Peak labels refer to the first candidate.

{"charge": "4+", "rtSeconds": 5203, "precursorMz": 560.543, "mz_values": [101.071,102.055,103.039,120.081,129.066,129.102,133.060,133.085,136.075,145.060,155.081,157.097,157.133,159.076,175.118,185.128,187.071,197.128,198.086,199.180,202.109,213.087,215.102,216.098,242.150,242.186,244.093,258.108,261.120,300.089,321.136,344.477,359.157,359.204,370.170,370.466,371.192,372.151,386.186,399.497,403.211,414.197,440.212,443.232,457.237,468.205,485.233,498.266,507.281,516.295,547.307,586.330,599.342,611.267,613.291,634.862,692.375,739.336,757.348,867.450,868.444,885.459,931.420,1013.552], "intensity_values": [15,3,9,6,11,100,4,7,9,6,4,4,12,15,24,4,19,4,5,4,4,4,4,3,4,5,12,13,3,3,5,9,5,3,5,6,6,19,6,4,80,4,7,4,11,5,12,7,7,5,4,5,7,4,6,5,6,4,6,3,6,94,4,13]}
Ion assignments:
101.071 a2
129.066 b2
129.102 internal GV-28
145.060 internal SG
155.081 internal PG
157.097 internal GV
157.133 internal AI-28
159.076 internal DA-28
175.118 y1
185.128 internal AI
187.071 internal DA
202.109 y3^2
215.102 internal VD
216.098 a3
242.150 internal QI
242.186 internal IK
244.093 b3
258.108 internal DAA
359.157 internal SGVD
370.170 internal PGNT
371.192 internal DAAI
372.151 b4
386.186 y3-17
403.211 y3
414.197 internal GDQI
443.232 y8^2
457.237 a5
468.205 b5-17
485.233 b5
507.281 y9^2
516.295 y4
599.342 y11^2
613.291 b6
634.862 y12^2
692.375 y13^2
739.336 b8-18
757.348 b8
867.450 y8-18
868.444 y8-17
885.459 y8
1013.552 y9
Proposed peptides:
1. AGDQIQSGVDAAIKPGNTLPMR (almost certain, 99%)
Modifications: none; Molecular formula: C94H159N29O32S; Calculated mass: 2238.1427 Da; Share of listed intensity explained: 83%; Residues the ladder does not order: A1-G2, S7-G8, A12-I13, P15-T18, P20-M21

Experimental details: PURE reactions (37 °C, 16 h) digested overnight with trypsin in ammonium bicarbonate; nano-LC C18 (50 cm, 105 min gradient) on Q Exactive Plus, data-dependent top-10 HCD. Sample details: material: cell-free expression reaction (PURE system); time: 16 h at 37 °C; extract: tryptic digest. Digestion enzyme: trypsin.